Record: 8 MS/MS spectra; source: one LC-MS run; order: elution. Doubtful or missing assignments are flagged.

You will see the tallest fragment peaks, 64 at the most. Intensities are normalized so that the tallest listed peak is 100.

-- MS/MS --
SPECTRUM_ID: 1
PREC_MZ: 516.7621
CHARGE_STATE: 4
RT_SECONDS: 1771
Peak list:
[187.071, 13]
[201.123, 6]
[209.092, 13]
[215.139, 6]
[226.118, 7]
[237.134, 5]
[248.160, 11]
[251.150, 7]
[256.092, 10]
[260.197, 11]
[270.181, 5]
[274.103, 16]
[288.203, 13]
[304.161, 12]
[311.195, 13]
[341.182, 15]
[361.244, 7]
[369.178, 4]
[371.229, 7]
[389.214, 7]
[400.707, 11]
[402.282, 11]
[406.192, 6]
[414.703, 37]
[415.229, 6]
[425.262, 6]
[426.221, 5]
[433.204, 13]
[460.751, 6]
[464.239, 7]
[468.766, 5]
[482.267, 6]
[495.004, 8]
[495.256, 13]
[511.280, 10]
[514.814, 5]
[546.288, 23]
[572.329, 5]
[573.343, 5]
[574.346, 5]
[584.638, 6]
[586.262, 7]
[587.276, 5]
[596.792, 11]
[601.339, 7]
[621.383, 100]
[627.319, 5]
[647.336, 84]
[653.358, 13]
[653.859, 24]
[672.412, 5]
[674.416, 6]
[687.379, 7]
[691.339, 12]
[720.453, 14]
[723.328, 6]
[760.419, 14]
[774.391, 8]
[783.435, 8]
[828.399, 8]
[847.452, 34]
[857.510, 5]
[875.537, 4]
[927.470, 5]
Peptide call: no confident match
Seems to contain ions of: ADSLTLEER [z=2] - b_2+ at 187.07 | b_3+ at 274.10 | y_2+ at 304.16 | y_3+ at 433.20 | y_4+ at 546.29 | y_5+ at 647.34 | y_6+ at 760.42 | y_7+ at 847.45

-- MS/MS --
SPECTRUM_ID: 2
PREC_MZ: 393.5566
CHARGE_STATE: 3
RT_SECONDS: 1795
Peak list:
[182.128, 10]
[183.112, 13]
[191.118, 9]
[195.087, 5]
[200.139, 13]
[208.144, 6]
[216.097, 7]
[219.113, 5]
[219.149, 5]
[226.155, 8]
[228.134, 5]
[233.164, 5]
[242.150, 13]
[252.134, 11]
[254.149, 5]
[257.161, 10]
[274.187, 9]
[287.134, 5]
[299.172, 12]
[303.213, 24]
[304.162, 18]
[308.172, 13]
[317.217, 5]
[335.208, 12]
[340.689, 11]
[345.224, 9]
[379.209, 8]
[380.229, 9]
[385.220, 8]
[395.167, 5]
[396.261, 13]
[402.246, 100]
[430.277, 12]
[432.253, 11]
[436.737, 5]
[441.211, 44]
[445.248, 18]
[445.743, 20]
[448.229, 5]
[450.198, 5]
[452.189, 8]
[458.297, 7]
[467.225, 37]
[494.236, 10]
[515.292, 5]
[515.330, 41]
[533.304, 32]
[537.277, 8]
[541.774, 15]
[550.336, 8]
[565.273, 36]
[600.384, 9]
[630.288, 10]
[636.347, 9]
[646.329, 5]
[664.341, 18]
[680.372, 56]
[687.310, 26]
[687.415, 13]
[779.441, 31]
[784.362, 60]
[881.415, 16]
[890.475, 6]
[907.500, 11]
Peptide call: TGIQVFTEKR
Conf.: probable
Mods: none
Protein: Thiosulfate sulfurtransferase-like protein (CTHT_0048050, G0SAW7)
Matched peaks: b_3-H2O+ at 254.15 | int. GIQ at 299.17 | y_2+ at 303.21 | y_5++ at 340.69 | y_3+ at 432.25 | y_7-H2O++ at 445.25 | y_7-NH3++ at 445.74 | y_4-H2O+ at 515.29 | y_4+ at 533.30 | y_5+ at 680.37 | y_6+ at 779.44 | y_7-NH3+ at 890.48 | y_7+ at 907.50
Another precursor seems to contribute: GIKPPGYYER [z=3] - y_2+ at 304.16 | b_4+ at 396.26 | y_3+ at 467.23 | b_6+ at 550.34 | y_4+ at 630.29 | y_5+ at 687.31 | y_6+ at 784.36 | y_7+ at 881.42

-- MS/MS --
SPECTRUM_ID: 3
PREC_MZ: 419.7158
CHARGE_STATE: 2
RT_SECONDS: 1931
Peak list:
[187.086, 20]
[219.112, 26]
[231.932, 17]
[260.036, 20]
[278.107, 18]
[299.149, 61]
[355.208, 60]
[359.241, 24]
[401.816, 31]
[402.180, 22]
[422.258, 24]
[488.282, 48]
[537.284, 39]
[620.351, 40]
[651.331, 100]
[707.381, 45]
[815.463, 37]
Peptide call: MSGLQFR
Conf.: favoured
Matched peaks: y_5+ at 620.35 | y_6+ at 707.38

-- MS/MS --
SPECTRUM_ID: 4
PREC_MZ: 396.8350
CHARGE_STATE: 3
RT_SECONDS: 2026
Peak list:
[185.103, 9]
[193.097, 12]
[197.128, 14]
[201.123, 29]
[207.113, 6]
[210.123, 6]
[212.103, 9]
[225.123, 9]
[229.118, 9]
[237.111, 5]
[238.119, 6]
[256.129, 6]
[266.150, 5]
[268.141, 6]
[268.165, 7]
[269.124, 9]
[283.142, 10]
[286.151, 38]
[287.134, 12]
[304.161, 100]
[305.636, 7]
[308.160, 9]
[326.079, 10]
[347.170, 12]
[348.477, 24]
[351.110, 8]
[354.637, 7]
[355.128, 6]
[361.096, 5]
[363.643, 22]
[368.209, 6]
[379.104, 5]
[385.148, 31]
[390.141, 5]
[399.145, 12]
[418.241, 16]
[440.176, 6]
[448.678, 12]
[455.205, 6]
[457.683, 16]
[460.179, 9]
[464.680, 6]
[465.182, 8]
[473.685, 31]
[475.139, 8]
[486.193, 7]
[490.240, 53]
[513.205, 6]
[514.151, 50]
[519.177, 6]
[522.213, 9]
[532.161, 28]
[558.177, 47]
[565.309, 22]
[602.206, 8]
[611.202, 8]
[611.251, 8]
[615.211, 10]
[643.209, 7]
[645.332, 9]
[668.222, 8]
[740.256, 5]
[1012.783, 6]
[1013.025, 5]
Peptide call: unidentified

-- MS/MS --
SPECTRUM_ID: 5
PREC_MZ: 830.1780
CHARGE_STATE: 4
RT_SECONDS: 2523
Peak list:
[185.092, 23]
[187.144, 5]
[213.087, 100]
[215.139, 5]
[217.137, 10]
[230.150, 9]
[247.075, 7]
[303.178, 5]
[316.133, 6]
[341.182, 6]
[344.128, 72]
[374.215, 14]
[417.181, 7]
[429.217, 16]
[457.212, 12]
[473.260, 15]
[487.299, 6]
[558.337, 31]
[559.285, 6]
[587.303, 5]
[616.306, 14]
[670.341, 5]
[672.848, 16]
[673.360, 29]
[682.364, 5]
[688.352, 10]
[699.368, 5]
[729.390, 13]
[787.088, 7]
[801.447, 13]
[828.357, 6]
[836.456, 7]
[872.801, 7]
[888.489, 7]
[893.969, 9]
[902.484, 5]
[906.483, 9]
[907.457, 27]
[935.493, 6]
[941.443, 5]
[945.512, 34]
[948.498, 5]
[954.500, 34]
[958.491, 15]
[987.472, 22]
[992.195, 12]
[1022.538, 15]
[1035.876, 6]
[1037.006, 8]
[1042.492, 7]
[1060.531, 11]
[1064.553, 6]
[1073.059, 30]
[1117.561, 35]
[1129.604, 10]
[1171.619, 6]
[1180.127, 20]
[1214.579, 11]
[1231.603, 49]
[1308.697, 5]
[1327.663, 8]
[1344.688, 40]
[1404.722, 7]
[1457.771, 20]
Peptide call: unassigned

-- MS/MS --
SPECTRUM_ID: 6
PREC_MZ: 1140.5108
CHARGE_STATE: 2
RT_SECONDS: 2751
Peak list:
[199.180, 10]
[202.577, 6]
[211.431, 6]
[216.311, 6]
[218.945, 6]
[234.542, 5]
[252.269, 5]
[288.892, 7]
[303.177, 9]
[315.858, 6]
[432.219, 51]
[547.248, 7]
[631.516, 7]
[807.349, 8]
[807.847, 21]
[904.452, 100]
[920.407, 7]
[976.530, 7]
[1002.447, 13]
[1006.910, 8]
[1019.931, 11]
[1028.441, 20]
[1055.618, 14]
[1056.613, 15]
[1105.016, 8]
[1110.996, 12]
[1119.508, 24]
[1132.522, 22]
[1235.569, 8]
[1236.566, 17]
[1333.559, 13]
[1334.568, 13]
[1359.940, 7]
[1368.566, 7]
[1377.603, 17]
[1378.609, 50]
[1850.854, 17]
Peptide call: no confident match

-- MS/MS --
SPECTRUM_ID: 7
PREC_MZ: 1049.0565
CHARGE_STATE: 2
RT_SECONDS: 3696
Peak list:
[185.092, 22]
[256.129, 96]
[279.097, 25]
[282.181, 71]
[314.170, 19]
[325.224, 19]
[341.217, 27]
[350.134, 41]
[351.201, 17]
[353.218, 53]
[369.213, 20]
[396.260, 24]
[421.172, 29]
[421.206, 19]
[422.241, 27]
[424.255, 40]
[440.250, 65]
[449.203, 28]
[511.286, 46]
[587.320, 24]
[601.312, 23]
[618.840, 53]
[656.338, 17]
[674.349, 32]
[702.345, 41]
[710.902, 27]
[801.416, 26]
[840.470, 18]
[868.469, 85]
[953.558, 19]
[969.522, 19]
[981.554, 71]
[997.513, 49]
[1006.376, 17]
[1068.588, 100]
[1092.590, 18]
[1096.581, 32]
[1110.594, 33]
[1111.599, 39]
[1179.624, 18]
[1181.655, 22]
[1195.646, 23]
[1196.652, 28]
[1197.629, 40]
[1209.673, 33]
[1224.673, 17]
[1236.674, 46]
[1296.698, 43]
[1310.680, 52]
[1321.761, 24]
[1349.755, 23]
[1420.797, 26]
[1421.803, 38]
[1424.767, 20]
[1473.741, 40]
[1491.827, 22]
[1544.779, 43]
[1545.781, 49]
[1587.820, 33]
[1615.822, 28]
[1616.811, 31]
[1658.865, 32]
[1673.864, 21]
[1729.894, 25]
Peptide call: unidentified

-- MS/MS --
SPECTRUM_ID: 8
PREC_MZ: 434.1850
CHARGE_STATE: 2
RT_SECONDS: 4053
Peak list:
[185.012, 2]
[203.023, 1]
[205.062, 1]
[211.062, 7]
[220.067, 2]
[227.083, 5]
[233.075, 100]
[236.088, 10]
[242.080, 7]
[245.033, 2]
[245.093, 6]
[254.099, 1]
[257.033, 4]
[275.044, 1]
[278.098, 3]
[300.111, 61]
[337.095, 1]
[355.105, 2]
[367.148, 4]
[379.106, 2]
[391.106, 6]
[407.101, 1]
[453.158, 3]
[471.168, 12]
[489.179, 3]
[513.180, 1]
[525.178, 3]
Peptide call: no confident match

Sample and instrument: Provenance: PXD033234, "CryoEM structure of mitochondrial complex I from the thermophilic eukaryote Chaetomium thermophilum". The sample derives from Thermochaetoides thermophila. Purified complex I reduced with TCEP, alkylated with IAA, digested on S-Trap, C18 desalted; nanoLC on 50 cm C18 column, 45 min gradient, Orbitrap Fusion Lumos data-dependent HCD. Conditions of this sample: material: purified mitochondrial complex I. Proteolytic enzyme: trypsin. MS/MS on Orbitrap Fusion Lumos, fragmentation by HCD.